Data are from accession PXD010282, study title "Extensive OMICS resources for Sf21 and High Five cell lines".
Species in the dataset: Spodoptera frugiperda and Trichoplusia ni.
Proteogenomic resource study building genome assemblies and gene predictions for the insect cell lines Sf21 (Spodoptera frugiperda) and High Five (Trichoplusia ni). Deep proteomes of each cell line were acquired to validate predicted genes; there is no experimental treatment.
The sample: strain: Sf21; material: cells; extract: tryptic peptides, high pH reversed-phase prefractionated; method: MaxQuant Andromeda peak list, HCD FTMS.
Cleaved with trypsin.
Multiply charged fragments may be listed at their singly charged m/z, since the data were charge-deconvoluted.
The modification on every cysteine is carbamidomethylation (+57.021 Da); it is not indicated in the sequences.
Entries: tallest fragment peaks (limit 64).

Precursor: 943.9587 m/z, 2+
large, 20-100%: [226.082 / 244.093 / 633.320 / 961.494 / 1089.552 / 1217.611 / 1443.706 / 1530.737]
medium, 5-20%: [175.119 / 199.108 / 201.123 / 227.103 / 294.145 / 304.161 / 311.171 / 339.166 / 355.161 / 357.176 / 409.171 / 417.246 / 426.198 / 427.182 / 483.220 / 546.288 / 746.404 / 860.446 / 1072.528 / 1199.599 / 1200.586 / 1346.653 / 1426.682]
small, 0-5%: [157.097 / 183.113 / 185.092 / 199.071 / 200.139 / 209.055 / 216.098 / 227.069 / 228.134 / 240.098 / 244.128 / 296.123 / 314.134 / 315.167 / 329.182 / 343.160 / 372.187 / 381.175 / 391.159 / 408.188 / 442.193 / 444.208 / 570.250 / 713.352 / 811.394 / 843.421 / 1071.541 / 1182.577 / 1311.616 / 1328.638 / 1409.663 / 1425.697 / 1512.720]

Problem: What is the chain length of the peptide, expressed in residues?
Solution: It has 16 residues.

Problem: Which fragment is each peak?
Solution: {"157.097": "int. SP-CO", "175.119": "y1", "183.113": "int. IS-H2O", "185.092": "int. SP", "199.108": "int. PE-CO", "200.139": "int. NI-CO", "201.123": "int. IS", "216.098": "a2", "226.082": "b2-H2O", "227.069": "b2-NH3", "227.103": "int. PE", "228.134": "int. NI", "244.093": "b2", "296.123": "int. SPE-H2O", "304.161": "y2", "314.134": "int. SPE", "315.167": "int. NIS", "329.182": "a3", "339.166": "b3-H2O", "355.161": "int. PEQ", "357.176": "b3", "417.246": "y3", "426.198": "b4-H2O", "427.182": "b4-NH3", "442.193": "int. SPEQ", "444.208": "b4", "483.220": "int. PEQQ", "546.288": "y4", "633.320": "y5", "713.352": "y12-H2O++", "746.404": "y6", "843.421": "y7-NH3", "860.446": "y7", "961.494": "y8", "1071.541": "y9-H2O", "1072.528": "y9-NH3", "1089.552": "y9", "1199.599": "y10-H2O", "1200.586": "y10-NH3", "1217.611": "y10", "1328.638": "y11-H2O", "1346.653": "y11", "1425.697": "y12-H2O", "1426.682": "y12-NH3", "1443.706": "y12", "1512.720": "y13-H2O", "1530.737": "y13"}

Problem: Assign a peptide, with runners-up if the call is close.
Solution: ENISPEQQTNLSELER (0.99)

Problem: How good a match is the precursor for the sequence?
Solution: The theoretical value, m/z 943.9582, yields a relative error of +0.6 ppm.

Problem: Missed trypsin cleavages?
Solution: No missed sites.

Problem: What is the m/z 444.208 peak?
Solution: The peak at m/z 444.208 is assigned to b4, which represents the first 4 residues (ENIS), charge 1+.